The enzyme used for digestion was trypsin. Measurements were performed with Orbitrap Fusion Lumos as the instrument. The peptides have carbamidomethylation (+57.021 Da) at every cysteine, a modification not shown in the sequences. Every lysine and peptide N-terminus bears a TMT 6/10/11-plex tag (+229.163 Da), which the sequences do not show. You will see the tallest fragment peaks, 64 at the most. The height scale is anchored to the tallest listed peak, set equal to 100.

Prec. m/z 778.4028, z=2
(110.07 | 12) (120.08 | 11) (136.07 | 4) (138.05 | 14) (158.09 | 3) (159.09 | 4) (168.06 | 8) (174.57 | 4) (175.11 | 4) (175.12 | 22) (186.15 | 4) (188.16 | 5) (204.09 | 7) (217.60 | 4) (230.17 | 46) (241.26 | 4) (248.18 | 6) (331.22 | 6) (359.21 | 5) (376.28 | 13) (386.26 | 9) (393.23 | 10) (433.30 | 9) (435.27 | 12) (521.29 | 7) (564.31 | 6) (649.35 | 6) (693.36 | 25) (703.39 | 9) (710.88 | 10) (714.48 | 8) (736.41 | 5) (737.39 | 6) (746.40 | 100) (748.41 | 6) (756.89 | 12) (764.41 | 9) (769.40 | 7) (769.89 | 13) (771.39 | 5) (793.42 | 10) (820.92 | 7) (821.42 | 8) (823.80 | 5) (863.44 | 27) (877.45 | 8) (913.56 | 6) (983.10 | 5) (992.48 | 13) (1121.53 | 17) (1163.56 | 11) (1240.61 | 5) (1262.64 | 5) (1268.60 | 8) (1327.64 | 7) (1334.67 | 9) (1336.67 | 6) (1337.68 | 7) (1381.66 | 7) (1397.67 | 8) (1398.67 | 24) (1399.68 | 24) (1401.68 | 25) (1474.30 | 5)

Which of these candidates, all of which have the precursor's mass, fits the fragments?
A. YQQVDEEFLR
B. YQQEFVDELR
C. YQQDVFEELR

YQQVDEEFLR (A). b and y ions matched: 14 for A, 7 for B and 9 for C.

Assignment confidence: 99%
Peak assignments:
  120.08 imm. F
  136.07 imm. Y
  158.09 y1-NH3
  175.12 y1
  230.17 intact tag
  393.23 b1
  435.27 y3
  521.29 b2
  564.31 y4
  649.35 b3
  693.36 y5
  748.41 b4
  769.40 precursor-H2O 2+
  769.89 precursor-NH3 2+
  863.44 b5
  992.48 b6
  1121.53 b7
  1163.56 y9
  1268.60 b8
  1381.66 b9